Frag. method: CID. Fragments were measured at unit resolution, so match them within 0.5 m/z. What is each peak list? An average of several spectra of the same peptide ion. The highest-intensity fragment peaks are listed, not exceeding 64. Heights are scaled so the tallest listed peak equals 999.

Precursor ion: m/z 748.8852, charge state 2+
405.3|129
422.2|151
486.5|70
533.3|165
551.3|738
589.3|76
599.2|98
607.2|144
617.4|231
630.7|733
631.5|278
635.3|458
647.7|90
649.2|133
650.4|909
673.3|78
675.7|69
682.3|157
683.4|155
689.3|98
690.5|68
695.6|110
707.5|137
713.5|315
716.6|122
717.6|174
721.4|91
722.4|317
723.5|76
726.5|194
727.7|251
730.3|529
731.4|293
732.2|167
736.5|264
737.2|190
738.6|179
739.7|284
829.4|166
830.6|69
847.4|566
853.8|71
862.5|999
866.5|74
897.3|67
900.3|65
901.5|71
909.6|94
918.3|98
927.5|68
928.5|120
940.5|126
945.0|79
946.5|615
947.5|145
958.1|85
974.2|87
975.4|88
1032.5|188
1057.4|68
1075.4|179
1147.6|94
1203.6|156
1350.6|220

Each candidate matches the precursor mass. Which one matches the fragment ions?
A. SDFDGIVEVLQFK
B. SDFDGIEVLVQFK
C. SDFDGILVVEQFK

The answer is SDFDGILVVEQFK, option C. Matching the b and y ions to the spectrum gives 10 for A, 10 for B and 14 for C.

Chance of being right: 99%
Marked peaks: 405.3 (y3-NH3), 422.2 (y3), 533.3 (y4-H2O), 551.3 (y4), 635.3 (b6), 650.4 (y5), 730.3 (b7-H2O), 829.4 (b8-H2O), 830.6 (b8-H2O iso1), 847.4 (b8), 862.5 (y7), 928.5 (b9-H2O), 946.5 (b9), 947.5 (b9 iso1), 1032.5 (y9), 1057.4 (b10-H2O), 1075.4 (b10), 1147.6 (y10), 1203.6 (b11), 1350.6 (b12)